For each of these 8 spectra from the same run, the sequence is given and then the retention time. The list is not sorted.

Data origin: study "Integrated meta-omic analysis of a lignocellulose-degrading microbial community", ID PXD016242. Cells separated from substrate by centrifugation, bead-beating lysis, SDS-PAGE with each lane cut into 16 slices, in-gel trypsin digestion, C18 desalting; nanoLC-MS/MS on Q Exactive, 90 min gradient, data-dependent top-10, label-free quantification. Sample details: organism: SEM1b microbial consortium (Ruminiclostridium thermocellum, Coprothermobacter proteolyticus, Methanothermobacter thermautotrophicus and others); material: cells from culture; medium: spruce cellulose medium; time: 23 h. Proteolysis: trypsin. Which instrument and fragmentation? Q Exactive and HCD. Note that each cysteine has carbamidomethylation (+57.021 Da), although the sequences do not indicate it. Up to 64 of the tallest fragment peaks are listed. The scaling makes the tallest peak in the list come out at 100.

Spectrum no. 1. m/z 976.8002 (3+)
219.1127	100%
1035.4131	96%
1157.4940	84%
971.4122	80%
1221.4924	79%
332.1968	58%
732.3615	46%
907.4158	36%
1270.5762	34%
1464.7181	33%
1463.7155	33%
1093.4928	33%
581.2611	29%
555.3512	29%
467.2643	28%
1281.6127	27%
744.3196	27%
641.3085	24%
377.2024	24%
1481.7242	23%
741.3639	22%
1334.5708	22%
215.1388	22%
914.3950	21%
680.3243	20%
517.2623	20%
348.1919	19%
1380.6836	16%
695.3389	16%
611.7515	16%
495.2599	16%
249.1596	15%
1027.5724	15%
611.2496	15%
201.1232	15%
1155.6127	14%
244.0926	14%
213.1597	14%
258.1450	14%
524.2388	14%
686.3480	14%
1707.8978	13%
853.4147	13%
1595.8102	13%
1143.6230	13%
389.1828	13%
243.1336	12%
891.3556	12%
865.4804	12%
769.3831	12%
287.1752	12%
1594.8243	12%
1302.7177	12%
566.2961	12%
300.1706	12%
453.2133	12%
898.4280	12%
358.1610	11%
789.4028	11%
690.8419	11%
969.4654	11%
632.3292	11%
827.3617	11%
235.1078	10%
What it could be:
1. FALYAEGTGKNEVTILWGSM[Oxidation]YGM[Oxidation]TEK - very strong
Peaks accounted for: 219.1127 -> b2 | 1035.4131 -> y9 | 1157.4940 -> y10-CH4SO | 971.4122 -> y9-CH4SO | 1221.4924 -> y10 | 332.1968 -> b3 | 732.3615 -> b14-H2O 2+ | 1270.5762 -> y11-CH4SO | 1464.7181 -> b14-H2O iso1 | 1463.7155 -> b14-H2O | 581.2611 -> y5 | 467.2643 -> a4 | 1281.6127 -> b12 | 744.3196 -> y6 | 641.3085 -> b12 2+ | 377.2024 -> y3 | 1481.7242 -> b14 | 741.3639 -> b14 2+ | 1334.5708 -> y11 | 215.1388 -> int TI | 914.3950 -> y8-CH4SO | 680.3243 -> y6-CH4SO | 517.2623 -> y5-CH4SO | 348.1919 -> int ALY | 1380.6836 -> b13 | 695.3389 -> b6 | 611.7515 -> y10 2+ iso1 | 495.2599 -> b4 | 611.2496 -> y10 2+ | 201.1232 -> int VT | 244.0926 -> int NE | 258.1450 -> y2-H2O | 524.2388 -> y4 | 1707.8978 -> b16 | 853.4147 -> b8 | 891.3556 -> y7 | 1594.8243 -> b15 | 566.2961 -> b5 | 300.1706 -> int LW | 789.4028 -> b15-NH3 2+ | 690.8419 -> b13 2+ | 827.3617 -> y7-CH4SO | 235.1078 -> int YA
Retention time: 47.2 min

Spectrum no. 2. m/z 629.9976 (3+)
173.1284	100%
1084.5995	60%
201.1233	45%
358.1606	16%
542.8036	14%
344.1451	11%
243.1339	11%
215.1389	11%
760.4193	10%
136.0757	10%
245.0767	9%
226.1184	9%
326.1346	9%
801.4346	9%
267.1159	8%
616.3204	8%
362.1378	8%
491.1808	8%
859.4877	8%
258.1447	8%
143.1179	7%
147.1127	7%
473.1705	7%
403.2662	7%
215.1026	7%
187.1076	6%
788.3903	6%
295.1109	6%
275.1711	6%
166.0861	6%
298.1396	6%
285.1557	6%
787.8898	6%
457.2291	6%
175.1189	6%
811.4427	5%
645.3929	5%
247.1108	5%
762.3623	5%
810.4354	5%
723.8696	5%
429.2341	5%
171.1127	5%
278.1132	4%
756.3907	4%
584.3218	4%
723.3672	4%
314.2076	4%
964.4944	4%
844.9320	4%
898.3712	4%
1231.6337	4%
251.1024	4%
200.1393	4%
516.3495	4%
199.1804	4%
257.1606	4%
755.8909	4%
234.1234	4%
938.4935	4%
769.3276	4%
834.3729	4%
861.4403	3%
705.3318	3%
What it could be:
1. SLIEDVM[Oxidation]PQVDELKQK - very strong
Peaks accounted for: 173.1284 -> a2 | 1084.5995 -> y9 | 201.1233 -> b2 | 358.1606 -> int IED | 542.8036 -> y9 2+ | 344.1451 -> int EDV | 243.1339 -> int IE | 215.1389 -> int IE-CO | 760.4193 -> y6 | 245.0767 -> int ED | 226.1184 -> int PQ | 326.1346 -> int EDV-H2O | 616.3204 -> y10 2+ | 362.1378 -> int DVM[Oxidation] | 491.1808 -> int EDVM[Oxidation] | 859.4877 -> y7 | 258.1447 -> y2-NH3 | 147.1127 -> y1 | 403.2662 -> y3 | 215.1026 -> int DV | 187.1076 -> int DV-CO | 788.3903 -> y13 2+ iso1 | 275.1711 -> y2 | 787.8898 -> y13 2+ | 457.2291 -> int IEDV | 645.3929 -> y5 | 247.1108 -> int VM[Oxidation] | 723.8696 -> y12 2+ iso1 | 756.3907 -> y13-CH4SO 2+ iso1 | 584.3218 -> y10-CH4SO 2+ | 723.3672 -> y12 2+ | 314.2076 -> b3 | 1231.6337 -> y10 | 516.3495 -> y4 | 257.1606 -> y2-H2O | 755.8909 -> y13-CH4SO 2+
Retention time: 34.3 min

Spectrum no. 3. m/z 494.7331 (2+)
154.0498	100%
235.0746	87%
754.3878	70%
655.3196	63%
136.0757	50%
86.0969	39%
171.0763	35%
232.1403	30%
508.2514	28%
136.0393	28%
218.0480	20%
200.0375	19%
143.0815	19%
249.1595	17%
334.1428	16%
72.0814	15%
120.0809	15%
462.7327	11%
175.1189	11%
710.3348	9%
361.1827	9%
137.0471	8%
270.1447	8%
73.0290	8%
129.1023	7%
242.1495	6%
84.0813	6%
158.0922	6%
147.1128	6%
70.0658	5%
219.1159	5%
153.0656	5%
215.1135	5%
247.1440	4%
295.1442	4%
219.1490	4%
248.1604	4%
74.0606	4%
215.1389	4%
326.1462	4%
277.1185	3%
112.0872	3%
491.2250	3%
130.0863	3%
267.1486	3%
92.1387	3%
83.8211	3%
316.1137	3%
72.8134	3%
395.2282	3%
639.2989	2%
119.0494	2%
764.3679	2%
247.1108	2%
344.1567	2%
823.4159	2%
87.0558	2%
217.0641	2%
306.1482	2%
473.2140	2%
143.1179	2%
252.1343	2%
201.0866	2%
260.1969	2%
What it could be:
1. SM[Oxidation]VFFEGR - very strong
Peaks accounted for: 235.0746 -> b2 | 754.3878 -> y6 | 655.3196 -> y5 | 171.0763 -> b2-CH4SO | 232.1403 -> y2 | 508.2514 -> y4 | 334.1428 -> b3 | 72.0814 -> imm(V) | 120.0809 -> imm(F) | 462.7327 -> parent-CH4SO 2+ | 175.1189 -> y1 | 361.1827 -> y3 | 270.1447 -> b3-CH4SO | 158.0922 -> y1-NH3 | 219.1159 -> int M[Oxidation]V-CO | 215.1135 -> y2-NH3 | 247.1440 -> int VF | 295.1442 -> int FF | 219.1490 -> int VF-CO | 277.1185 -> int FE | 112.0872 -> imm(R-NH3) | 491.2250 -> y4-NH3 | 267.1486 -> int FF-CO | 247.1108 -> int M[Oxidation]V | 344.1567 -> y3-NH3 | 217.0641 -> b2-H2O | 306.1482 -> a3
Retention time: 25.4 min

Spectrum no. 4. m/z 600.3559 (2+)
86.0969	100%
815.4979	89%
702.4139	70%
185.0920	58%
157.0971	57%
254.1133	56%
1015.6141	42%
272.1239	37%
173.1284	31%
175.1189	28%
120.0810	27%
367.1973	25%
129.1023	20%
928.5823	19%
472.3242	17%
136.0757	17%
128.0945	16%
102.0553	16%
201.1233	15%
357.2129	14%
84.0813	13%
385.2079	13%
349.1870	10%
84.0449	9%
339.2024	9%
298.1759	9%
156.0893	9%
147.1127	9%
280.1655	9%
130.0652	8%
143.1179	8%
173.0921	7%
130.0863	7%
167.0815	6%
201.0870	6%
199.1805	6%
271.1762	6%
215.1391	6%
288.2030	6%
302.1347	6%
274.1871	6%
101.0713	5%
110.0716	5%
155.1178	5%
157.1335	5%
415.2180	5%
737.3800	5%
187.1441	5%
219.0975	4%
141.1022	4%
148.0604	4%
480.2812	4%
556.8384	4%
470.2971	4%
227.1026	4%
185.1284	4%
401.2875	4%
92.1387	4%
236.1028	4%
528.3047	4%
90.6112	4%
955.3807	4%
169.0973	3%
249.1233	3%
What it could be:
1. SPSIITEAIIR - very strong
Peaks accounted for: 86.0969 -> imm(L/I) | 815.4979 -> y7 | 702.4139 -> y6 | 185.0920 -> b2 | 157.0971 -> a2 | 254.1133 -> b3-H2O | 1015.6141 -> y9 | 272.1239 -> b3 | 173.1284 -> int SI-CO | 175.1189 -> y1 | 367.1973 -> b4-H2O | 928.5823 -> y8 | 472.3242 -> y4 | 102.0553 -> imm(E) | 201.1233 -> int SI | 357.2129 -> a4 | 385.2079 -> b4 | 84.0449 -> imm(E-H2O) | 298.1759 -> int PSI | 280.1655 -> int PSI-H2O | 173.0921 -> int EA-CO | 167.0815 -> b2-H2O | 201.0870 -> int EA | 271.1762 -> y2-NH3 | 215.1391 -> int IT | 288.2030 -> y2 | 302.1347 -> int TEA | 157.1335 -> int AI-CO | 415.2180 -> int ITEA | 187.1441 -> int IT-CO | 480.2812 -> b5-H2O | 556.8384 -> y10 2+ | 185.1284 -> int AI | 401.2875 -> y3
Retention time: 39.8 min

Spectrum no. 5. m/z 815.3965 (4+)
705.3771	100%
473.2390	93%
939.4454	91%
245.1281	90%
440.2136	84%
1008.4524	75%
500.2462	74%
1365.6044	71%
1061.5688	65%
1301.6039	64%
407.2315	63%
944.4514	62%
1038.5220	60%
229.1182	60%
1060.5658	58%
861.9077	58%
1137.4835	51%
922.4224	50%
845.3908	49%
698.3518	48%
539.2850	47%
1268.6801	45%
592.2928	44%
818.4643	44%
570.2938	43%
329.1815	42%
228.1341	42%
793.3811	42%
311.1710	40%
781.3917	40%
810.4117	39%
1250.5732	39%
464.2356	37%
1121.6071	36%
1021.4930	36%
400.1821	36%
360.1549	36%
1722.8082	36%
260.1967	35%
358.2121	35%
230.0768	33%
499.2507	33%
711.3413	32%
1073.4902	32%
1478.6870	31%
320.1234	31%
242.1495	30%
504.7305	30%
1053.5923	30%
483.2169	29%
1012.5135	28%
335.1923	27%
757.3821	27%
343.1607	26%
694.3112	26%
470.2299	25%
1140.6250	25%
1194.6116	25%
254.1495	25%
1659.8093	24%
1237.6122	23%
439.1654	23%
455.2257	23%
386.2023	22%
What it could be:
1. ASLNNPNVEVVGINDPFIDLEYM[Oxidation]QYM[Oxidation]LK - very strong
Peaks accounted for: 473.2390 -> int DPFI | 939.4454 -> b9 | 245.1281 -> int PF | 440.2136 -> int PNVE | 1008.4524 -> y7 | 500.2462 -> b5 | 1365.6044 -> y10 | 1301.6039 -> y10-CH4SO | 407.2315 -> y3 | 944.4514 -> y7-CH4SO | 1038.5220 -> b10 | 229.1182 -> int VE | 861.9077 -> y13 2+ | 1137.4835 -> y8 | 922.4224 -> b9-NH3 | 845.3908 -> y6 | 698.3518 -> y5 | 539.2850 -> int PNVEV | 570.2938 -> y4 | 228.1341 -> int LN | 793.3811 -> b8-NH3 | 311.1710 -> int PNV | 781.3917 -> y6-CH4SO | 810.4117 -> b8 | 1250.5732 -> y9 | 1021.4930 -> b10-NH3 | 400.1821 -> int GIND | 360.1549 -> int DPF | 1722.8082 -> y13 | 260.1967 -> y2 | 358.2121 -> int PFI | 230.0768 -> int ND | 711.3413 -> b7 | 1073.4902 -> y8-CH4SO | 1478.6870 -> y11 | 504.7305 -> y7 2+ | 483.2169 -> b5-NH3 | 343.1607 -> int NVE | 694.3112 -> b7-NH3 | 1194.6116 -> b12 | 254.1495 -> b3-H2O | 439.1654 -> int YM[Oxidation]Q | 386.2023 -> b4
Retention time: 62.5 min

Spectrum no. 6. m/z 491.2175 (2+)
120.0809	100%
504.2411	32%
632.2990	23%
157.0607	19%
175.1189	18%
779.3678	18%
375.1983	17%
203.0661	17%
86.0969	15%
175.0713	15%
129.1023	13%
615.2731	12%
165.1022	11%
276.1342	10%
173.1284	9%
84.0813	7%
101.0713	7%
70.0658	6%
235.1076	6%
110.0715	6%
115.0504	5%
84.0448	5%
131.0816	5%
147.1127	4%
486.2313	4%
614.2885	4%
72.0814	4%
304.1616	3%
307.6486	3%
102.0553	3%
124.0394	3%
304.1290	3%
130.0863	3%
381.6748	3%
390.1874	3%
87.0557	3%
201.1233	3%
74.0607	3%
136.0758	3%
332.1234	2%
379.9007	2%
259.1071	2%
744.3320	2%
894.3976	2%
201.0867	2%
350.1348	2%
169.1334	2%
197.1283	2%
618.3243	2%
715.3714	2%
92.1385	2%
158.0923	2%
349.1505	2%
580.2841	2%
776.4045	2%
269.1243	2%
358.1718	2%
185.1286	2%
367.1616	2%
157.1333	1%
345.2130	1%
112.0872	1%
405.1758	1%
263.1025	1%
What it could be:
1. SDFQEAER - very strong
Peaks accounted for: 120.0809 -> imm(F) | 504.2411 -> y4 | 632.2990 -> y5 | 175.1189 -> y1 | 779.3678 -> y6 | 375.1983 -> y3 | 203.0661 -> b2 | 175.0713 -> a2 | 615.2731 -> y5-NH3 | 276.1342 -> int FQ | 101.0713 -> imm(Q) | 235.1076 -> int DF-CO | 84.0448 -> imm(E-H2O) | 486.2313 -> y4-H2O | 614.2885 -> y5-H2O | 304.1616 -> y2 | 307.6486 -> y5-H2O 2+ | 102.0553 -> imm(E) | 381.6748 -> y6-NH3 2+ | 390.1874 -> y6 2+ | 332.1234 -> b3-H2O | 894.3976 -> y7 | 201.0867 -> int EA | 350.1348 -> b3 | 158.0923 -> y1-NH3 | 358.1718 -> y3-NH3 | 112.0872 -> imm(R-NH3) | 405.1758 -> int FQE | 263.1025 -> int DF
Retention time: 13.6 min

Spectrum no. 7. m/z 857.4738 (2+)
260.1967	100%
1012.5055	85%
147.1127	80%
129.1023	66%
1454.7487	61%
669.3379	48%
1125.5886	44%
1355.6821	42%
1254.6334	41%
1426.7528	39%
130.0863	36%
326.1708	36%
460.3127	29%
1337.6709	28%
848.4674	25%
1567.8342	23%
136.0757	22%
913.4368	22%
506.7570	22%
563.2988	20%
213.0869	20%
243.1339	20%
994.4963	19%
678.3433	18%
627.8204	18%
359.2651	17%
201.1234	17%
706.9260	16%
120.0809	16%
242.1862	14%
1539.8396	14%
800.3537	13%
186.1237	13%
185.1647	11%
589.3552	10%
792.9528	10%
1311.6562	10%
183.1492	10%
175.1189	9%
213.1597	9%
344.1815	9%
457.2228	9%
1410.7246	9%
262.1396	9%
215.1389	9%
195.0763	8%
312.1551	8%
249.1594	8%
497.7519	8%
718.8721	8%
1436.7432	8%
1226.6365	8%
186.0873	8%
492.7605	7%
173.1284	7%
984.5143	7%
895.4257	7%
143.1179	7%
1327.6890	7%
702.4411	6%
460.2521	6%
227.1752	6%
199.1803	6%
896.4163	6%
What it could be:
1. EGDNIRDIVIETVLK - very strong
Peaks accounted for: 260.1967 -> y2 | 1012.5055 -> b9 | 147.1127 -> y1 | 129.1023 -> y1-H2O | 1454.7487 -> b13 | 669.3379 -> b12-H2O 2+ | 1125.5886 -> b10 | 1355.6821 -> b12 | 1254.6334 -> b11 | 1426.7528 -> a13 | 130.0863 -> y1-NH3 | 326.1708 -> int IET-H2O | 460.3127 -> y4 | 1337.6709 -> b12-H2O | 848.4674 -> parent-H2O 2+ | 1567.8342 -> b14 | 913.4368 -> b8 | 506.7570 -> b9 2+ | 563.2988 -> b10 2+ | 243.1339 -> int IE | 994.4963 -> b9-H2O | 678.3433 -> b12 2+ | 627.8204 -> b11 2+ | 359.2651 -> y3 | 201.1234 -> int TV | 706.9260 -> y12 2+ | 242.1862 -> y2-H2O | 1539.8396 -> a14 | 800.3537 -> b7 | 185.1647 -> int IV-CO | 589.3552 -> y5 | 792.9528 -> y14 2+ | 213.1597 -> int IV | 344.1815 -> int IET | 457.2228 -> b8 2+ | 215.1389 -> int IE-CO | 497.7519 -> b9-H2O 2+ | 718.8721 -> b13-H2O 2+ | 1436.7432 -> b13-H2O | 1226.6365 -> a11 | 173.1284 -> int TV-CO | 984.5143 -> a9 | 895.4257 -> b8-H2O | 1327.6890 -> a12 | 702.4411 -> y6 | 896.4163 -> b8-NH3
Retention time: 47.1 min

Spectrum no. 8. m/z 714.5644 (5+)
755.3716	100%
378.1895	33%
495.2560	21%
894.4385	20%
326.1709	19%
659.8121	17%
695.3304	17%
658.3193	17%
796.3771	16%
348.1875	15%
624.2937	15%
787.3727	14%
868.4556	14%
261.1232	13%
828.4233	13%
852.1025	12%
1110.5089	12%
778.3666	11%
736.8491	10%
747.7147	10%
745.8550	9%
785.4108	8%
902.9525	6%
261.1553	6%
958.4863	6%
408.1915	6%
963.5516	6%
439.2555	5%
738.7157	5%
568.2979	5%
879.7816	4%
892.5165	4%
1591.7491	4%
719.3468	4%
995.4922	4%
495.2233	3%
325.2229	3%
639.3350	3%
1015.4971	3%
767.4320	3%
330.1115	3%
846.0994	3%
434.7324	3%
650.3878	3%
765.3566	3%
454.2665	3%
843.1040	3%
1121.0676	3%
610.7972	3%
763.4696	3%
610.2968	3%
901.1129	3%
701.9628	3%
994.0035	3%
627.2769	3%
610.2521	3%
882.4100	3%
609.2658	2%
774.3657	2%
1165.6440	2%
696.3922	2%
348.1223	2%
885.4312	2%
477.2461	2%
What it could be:
1. SDNRFVYLDHAATTPVKPEVLEAM[Oxidation]LPYFSNK - very strong
Peaks accounted for: 755.3716 -> y6 | 378.1895 -> y6 2+ | 495.2560 -> y4 | 894.4385 -> b16 2+ | 326.1709 -> int PEV | 659.8121 -> b11 2+ | 695.3304 -> b12 2+ | 658.3193 -> y5 | 796.3771 -> b14 2+ | 348.1875 -> y3 | 624.2937 -> b10 2+ | 787.3727 -> b14-H2O 2+ | 868.4556 -> y7 | 261.1232 -> int PY | 828.4233 -> b22 3+ | 852.1025 -> b23 3+ | 736.8491 -> b13-H2O 2+ | 747.7147 -> b20 3+ | 745.8550 -> b13 2+ | 785.4108 -> b21 3+ | 261.1553 -> y2 | 958.4863 -> b17 2+ | 408.1915 -> int PYF | 439.2555 -> int PEVL | 568.2979 -> int PEVLE | 1591.7491 -> b14 | 719.3468 -> b6 | 995.4922 -> b8 | 495.2233 -> int PYFS | 325.2229 -> int PVK | 639.3350 -> int PEVLEA | 1015.4971 -> y8 | 330.1115 -> int EAM[Oxidation]-H2O | 434.7324 -> y7 2+ | 650.3878 -> int PVKPEV | 454.2665 -> int VKPE | 1121.0676 -> b20 2+ | 901.1129 -> b24 3+ | 882.4100 -> b7 | 609.2658 -> int PYFSN | 348.1223 -> int EAM[Oxidation] | 885.4312 -> b16-H2O 2+ | 477.2461 -> y4-H2O
Retention time: 47.0 min